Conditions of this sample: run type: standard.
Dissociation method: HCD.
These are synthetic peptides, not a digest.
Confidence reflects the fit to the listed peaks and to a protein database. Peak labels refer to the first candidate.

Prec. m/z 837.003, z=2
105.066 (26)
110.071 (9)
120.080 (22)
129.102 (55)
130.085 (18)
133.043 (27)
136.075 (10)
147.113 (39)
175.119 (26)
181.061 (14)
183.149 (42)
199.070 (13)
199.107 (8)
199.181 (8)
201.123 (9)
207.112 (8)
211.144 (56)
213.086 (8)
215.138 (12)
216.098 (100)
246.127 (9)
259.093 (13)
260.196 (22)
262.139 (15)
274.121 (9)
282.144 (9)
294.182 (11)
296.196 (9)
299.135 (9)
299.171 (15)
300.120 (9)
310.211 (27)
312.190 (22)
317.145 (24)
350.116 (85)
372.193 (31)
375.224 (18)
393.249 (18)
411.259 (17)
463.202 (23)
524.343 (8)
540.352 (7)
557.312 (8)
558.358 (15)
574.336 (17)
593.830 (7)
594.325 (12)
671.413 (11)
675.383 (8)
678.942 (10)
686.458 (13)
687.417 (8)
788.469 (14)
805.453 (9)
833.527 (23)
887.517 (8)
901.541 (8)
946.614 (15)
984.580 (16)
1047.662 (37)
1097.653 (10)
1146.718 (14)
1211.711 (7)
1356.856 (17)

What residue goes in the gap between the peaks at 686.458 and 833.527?
Spacing 147.069 -> phenylalanine (F), residue mass 147.068.

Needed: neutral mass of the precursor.
The calculation (m/z − 1.00728) × 2 returns 1671.991 Da.

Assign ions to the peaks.
120.080: imm. F, 129.102: y1-H2O, 130.085: y1-NH3, 147.113: y1, 199.070: b2-NH3, 216.098: b2, 260.196: y2, 294.182: internal-TPL-H2O, 299.135: b3-H2O, 299.171: internal-NAI, 300.120: b3-NH3, 310.211: internal-PLV, 312.190: internal-TPL, 317.145: b3, 411.259: internal-TPLV, 524.343: internal-PLVTL, 558.358: y5, 671.413: internal-PLVTLF, 678.942: y12^2, 686.458: y6, 833.527: y7, 946.614: y8, 1047.662: y9, 1097.653: b10-H2O, 1146.718: y10, 1356.856: y12

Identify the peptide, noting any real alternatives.
SQTPLVTLFKNAIIK
Match confidence: near certain